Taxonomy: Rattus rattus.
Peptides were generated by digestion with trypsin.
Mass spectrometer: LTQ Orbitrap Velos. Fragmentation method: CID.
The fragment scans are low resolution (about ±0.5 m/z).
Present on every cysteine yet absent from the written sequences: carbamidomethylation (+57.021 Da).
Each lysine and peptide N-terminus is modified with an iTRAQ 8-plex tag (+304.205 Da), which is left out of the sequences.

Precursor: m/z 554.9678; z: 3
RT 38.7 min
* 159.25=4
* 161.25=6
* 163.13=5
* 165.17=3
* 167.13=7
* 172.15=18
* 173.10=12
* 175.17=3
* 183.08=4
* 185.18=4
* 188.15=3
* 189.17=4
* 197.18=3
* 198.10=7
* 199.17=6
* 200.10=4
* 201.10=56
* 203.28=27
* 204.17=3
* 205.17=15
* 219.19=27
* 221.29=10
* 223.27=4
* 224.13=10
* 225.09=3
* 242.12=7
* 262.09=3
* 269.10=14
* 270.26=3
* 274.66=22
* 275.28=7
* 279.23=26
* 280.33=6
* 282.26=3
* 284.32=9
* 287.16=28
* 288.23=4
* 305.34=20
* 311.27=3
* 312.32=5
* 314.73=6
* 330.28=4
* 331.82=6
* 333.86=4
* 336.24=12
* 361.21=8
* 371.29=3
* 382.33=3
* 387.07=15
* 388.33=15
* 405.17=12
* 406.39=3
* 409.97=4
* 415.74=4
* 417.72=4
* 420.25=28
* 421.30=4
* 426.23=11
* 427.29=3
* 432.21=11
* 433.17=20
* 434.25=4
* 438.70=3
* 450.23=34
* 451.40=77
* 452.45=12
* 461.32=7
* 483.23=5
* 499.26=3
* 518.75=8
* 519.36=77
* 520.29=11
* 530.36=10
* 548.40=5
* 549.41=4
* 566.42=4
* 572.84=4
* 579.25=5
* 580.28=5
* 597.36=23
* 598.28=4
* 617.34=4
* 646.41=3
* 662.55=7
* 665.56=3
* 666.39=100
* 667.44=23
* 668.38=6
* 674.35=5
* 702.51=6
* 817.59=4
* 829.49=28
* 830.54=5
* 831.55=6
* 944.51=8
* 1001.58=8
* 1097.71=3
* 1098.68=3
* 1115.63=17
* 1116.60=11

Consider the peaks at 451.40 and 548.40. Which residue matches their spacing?
The gap is 97.00, which matches proline (P), residue mass 97.05.

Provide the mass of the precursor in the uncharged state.
1661.882 Da, from (m/z − 1.00728) × 3.

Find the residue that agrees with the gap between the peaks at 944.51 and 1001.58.
A difference of 57.07 is observed; it matches glycine (G), residue mass 57.02.

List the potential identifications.
DVFYDGNPK - confident, 99%

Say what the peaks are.
451.40 y1, 548.40 y2, 274.66 y2++, 662.55 y3, 499.26 y6++, 572.84 y7++, 420.25 b1, 519.36 b2, 666.39 b3, 829.49 b4, 944.51 b5, 1001.58 b6, 1115.63 b7, 530.36 y2-H2O, 421.30 b1 isotope, 452.45 y1 isotope, 520.29 b2 isotope, 667.44 b3 isotope, 830.54 b4 isotope, 1116.60 b7 isotope